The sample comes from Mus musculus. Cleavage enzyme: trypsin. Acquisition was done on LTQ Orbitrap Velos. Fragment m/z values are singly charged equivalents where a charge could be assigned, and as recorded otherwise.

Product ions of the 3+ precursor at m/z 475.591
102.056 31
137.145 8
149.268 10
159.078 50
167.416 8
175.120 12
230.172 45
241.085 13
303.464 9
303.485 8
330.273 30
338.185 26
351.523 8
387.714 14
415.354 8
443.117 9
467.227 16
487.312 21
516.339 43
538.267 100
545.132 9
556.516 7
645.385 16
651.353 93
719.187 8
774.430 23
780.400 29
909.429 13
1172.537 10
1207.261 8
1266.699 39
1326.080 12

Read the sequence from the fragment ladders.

The precursor at m/z 475.591, charge 3+, has a neutral mass of 1423.751 Da.

The y ladder begins at 19.018 (water plus a proton) and is read from the C-terminus:
y1 175.120: +156.102 = R
y2 338.185: +163.065 = Y
y3 467.227: +129.042 = E
y4 538.267: +71.040 = A
y5 651.353: +113.086 = L/I
y6 780.400: +129.047 = E
y7 909.429: +129.029 = E
y8 1266.699: +357.270 = K(+229.16)
From the final y ion to the full peptide (MH+): 158.06 = a gap that fits A + S, or G + T (order open)

Start at 1.007 (a proton) and follow the b series from the N-terminus:
b2 159.078: +158.071 = a gap that fits A + S, or G + T (order open)
b3 516.339: +357.261 = K(+229.16)
b4 645.385: +129.046 = E
b5 774.430: +129.045 = E

Together the steps give {158.071}K(+229.16)EELAEYR, with each open stretch written as its mass. Leu and Ile weigh the same, so both are written L.

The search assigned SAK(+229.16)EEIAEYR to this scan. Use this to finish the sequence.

158.071: SA, 158.069 by calculation
Calculated mass 1423.751 Da; observed 1423.751 Da.

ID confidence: very high
Peak assignments: 175.120 is y1; 338.185 is y2; 467.227 is y3; 538.267 is y4; 651.353 is y5; 780.400 is y6; 909.429 is y7; 1266.699 is y8; 159.078 is b2; 516.339 is b3; 645.385 is b4; 774.430 is b5; 387.714 is b5^2; 487.312 is int. K(+229.16)E; 102.056 is E immonium; 230.172 is cleaved tag